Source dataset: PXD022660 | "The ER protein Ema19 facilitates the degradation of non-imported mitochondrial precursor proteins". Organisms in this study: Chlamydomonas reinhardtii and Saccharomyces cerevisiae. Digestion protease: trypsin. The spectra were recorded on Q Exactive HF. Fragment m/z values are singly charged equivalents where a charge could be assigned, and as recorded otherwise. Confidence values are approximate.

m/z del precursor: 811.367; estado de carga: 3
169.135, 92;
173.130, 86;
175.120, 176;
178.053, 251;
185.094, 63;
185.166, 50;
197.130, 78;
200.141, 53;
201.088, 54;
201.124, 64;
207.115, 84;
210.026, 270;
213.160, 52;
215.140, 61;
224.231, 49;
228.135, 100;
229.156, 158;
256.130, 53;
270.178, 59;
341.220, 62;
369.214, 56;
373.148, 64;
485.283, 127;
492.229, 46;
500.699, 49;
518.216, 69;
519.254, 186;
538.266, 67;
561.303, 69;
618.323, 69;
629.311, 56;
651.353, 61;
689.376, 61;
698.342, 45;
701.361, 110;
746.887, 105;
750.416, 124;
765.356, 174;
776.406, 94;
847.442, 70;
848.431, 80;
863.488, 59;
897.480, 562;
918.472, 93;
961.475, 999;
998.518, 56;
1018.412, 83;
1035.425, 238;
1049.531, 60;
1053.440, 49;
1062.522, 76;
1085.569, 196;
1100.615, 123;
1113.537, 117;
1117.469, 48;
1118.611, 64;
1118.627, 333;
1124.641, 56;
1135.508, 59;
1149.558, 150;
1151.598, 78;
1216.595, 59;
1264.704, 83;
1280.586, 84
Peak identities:
m/z 175.120: y1+ +R
m/z 519.254: y4+ +SQE
m/z 618.323: y5+ +V
m/z 765.356: y6+ +M[Oxidation]
m/z 961.475: y8+ +PV
m/z 1062.522: y9+ +T
m/z 1149.558: y10+ +S
m/z 1280.586: y11+ +M
m/z 1053.440: b11+
m/z 701.361: y6-CH4SO+
m/z 897.480: y8-CH4SO+
m/z 1216.595: y11-CH4SO+
m/z 373.148: b4-NH3+
m/z 1035.425: b11-H2O+
Proposed peptide: QFGGFNNGSGSVMSTPVM[Oxidation]VSQER, fairly confident
Formula: C101H158N30O36S2; Cleavages seen: 9 of 22; Protein's organism: Saccharomyces cerevisiae; Observed mass: 2431.079 Da; Order not fixed by the main ion series: Q1-S11, P16-V17, S20-E22